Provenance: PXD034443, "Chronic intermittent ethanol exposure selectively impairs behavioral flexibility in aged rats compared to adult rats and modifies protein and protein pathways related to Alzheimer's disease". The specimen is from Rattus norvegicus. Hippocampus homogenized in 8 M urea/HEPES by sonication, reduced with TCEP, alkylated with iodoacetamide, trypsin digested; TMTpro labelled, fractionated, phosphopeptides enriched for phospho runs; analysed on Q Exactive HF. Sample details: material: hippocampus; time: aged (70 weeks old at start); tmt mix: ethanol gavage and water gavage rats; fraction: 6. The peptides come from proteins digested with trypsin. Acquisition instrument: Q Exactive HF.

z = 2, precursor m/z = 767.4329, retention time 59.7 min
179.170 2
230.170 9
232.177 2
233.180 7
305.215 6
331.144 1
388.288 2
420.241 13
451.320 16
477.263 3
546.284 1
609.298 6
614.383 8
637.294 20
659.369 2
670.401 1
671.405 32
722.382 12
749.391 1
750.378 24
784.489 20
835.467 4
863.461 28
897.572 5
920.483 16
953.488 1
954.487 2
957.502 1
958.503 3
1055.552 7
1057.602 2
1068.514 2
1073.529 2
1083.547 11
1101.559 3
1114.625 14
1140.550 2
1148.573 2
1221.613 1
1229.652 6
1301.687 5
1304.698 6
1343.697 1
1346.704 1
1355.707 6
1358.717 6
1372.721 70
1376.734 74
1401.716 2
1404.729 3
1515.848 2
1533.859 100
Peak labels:
451.320  y1 +K[+304.2071]
614.383  y2 +Y
671.405  y3 +G
784.489  y4 +L
897.572  y5 +I
1057.602  y6 +C[+57.0215]
1114.625  y7 +G
420.241  b1 +[+304.2071]-D
477.263  b2 +G
637.294  b3 +C[+57.0215]
750.378  b4 +I
863.461  b5 +L
920.483  b6 +G
1083.547  b7 +Y
609.298  a3
722.382  a4
835.467  a5
1055.552  a7
1533.859  parent
331.144  int(GC[+57.0215]I)
305.215  cleaved tag
Top candidate: [+304.2071]-DGC[+57.0215]ILGYK[+304.2071]
Probability: 99%
Next best: none in contention
Modifications: a TMTpro tag on the N-terminus, carbamidomethylation on C3 and a TMTpro tag on K8 | Chemical formula: C56[13C]14H114N12[15N]4O19S | Theoretical neutral mass: 1532.8518 Da | Explained intensity: 60% | Backbone bonds with an ion: 7 of 7 | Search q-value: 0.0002 | Measured neutral mass: 1532.851 Da | Order not shown by the fragments: none